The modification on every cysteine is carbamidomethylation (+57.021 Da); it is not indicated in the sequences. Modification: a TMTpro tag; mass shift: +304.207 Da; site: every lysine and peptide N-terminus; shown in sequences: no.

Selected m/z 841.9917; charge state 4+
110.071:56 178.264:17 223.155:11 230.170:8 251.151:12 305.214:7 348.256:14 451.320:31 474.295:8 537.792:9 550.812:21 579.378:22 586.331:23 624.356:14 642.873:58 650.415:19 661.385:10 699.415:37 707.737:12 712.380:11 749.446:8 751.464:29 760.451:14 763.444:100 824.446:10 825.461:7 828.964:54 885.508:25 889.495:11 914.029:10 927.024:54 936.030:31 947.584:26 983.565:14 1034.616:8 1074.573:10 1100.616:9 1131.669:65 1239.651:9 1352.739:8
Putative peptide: RWLPAGDALLQMITIHLPSPVTAQK (99%)
Modifications: only the fixed ones
Elemental formula: C142[13C]14H256N36[15N]4O39S
Mass error: +0.8 ppm
Explained intensity: 81%
Protein match: Elongation factor 2 (Eef2, P58252)
Residues: 342-366
Taxon: Mus musculus
Residues the ladder does not order: R1-D7, I15-H16, P20-V21
Peak identities: 110.071 (imm. H); 223.155 (internal IH-CO); 251.151 (internal IH); 305.214 (tag ion); 451.320 (y1); 474.295 (y6(2+)); 550.812 (b7(2+)); 579.378 (y2); 586.331 (b8(2+)); 642.873 (b9(2+)); 650.415 (y3); 699.415 (b10(2+)); 707.737 (b16(3+)); 751.464 (y4); 763.444 (b11(2+)); 828.964 (b12(2+)); 885.508 (b13(2+)); 927.024 (b14-H2O(2+)); 936.030 (b14(2+)); 947.584 (y6); 983.565 (b15-H2O(2+)); 1034.616 (y7); 1100.616 (b7); 1131.669 (y8)
Likely also present: LGDAVEQGVINNSVLGYFIGR (3+, m/z 842.46): 661.385 (b4); 712.380 (y6); 760.451 (b5); 825.461 (y7); 889.495 (b6); 1074.573 (b8); 1239.651 (y11); 1352.739 (y12)

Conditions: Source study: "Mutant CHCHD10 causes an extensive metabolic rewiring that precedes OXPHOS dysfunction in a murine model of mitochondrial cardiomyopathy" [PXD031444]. The sample is from Mus musculus. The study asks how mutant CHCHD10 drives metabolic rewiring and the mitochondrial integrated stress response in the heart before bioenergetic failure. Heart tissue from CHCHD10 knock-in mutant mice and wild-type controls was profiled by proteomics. The sample: material: heart. Proteins were digested with trypsin. Mass spectrometer: Orbitrap Fusion Lumos. Fragmentation method: HCD.